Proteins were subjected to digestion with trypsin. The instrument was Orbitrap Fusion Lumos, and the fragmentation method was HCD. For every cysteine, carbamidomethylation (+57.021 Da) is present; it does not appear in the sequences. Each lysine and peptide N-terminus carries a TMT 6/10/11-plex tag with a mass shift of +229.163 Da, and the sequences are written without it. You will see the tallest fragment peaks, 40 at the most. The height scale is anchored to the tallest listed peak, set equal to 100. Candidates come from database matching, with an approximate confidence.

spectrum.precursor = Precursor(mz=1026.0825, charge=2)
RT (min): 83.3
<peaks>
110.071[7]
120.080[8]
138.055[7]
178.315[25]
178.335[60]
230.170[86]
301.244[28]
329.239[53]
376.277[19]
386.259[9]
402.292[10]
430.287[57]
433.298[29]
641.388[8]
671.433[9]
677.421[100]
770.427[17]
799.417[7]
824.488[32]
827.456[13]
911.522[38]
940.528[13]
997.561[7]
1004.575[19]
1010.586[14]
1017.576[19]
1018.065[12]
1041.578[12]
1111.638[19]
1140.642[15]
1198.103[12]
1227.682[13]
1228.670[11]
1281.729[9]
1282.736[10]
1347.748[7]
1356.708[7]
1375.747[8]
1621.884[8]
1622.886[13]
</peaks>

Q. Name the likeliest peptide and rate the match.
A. VTPNEGLTVSFPFGK (confident, 99%)

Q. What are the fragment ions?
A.
| m/z | ion |
|---|---|
| 677.421 | y_4 |
| 230.170 | tag ion |
| 430.287 | b_2 |
| 329.239 | b_1 |
| 911.522 | y_6 |
| 824.488 | y_5 |
| 433.298 | y_2 |
| 301.244 | a_1 |
| 1111.638 | y_8 |
| 376.277 | y_1 |
| 1017.576 | prec-NH3(2+) |
| 770.427 | b_5 |
| 1140.642 | b_9 |
| 1010.586 | y_7 |
| 827.456 | b_6 |
| 1622.886 | y_13+i |
| 940.528 | b_7 |
| 1227.682 | b_10 |
| 1041.578 | b_8 |
| 402.292 | a_2 |
| 1621.884 | y_13 |
| 120.080 | imm. F |
| 641.388 | b_4 |

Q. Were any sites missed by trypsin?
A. It has none.

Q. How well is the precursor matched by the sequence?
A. Calc. m/z 1026.0825, error 0.0 ppm.